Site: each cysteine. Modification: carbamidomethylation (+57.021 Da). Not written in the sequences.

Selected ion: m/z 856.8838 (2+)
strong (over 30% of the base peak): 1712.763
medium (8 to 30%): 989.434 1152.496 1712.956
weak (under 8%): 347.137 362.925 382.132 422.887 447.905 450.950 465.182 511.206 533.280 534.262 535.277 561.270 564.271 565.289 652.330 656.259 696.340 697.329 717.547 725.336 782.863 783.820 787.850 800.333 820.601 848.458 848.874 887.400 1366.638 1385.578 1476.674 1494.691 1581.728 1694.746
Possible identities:
#1 MSQK[hydroxyisobutyryl]YYEYSHYK, fairly confident, 90%
Monoisotopic mass: 1711.7552 Da; Precursor error: -1.3 ppm; Protein: Protein unc-93 homolog B1 (Unc93b1, Q8VCW4); Location: 186-197; Species: Mus musculus
Ion assignments: 347.137 is b3, 534.262 is y4, 561.270 is b4, 697.329 is y5, 782.863 is y11-NH3++, 783.820 is b11++, 887.400 is b6, 989.434 is y7, 1152.496 is y8, 1366.638 is y9, 1385.578 is b10-H2O, 1476.674 is y10-H2O, 1494.691 is y10, 1581.728 is y11, 1712.763 is precursor

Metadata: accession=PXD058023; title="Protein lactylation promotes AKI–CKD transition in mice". Source organism: Mus musculus. Experimental condition: material: kidney. Protein cleavage by trypsin. Acquired on timsTOF Pro. Processing: isotope clusters collapsed and converted to charge 1; other peaks left as measured.